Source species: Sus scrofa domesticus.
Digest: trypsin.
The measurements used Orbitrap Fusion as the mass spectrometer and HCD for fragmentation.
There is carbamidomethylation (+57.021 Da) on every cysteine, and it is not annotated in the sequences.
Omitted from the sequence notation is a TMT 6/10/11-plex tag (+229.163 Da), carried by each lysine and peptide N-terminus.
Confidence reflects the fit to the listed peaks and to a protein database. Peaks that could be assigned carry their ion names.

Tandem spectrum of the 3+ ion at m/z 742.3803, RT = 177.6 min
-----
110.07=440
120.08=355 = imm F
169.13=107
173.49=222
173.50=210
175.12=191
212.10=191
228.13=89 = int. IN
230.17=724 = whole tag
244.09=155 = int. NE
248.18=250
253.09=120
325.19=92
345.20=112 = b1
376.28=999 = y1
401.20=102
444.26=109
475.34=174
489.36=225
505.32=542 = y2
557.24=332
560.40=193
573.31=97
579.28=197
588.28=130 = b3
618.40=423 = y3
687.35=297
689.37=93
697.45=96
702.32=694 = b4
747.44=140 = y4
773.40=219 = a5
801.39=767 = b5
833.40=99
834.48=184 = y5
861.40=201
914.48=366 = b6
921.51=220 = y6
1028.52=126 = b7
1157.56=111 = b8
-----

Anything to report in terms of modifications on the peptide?
Nope.

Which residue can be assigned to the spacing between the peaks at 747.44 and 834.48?
The step is 87.04; serine (S) has residue mass 87.03 and matches it.

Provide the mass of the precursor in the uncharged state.
2224.119 Da = 3 × (m/z − 1.00728).

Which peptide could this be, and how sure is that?
DNENVINEFSSELEK (confidence 99%)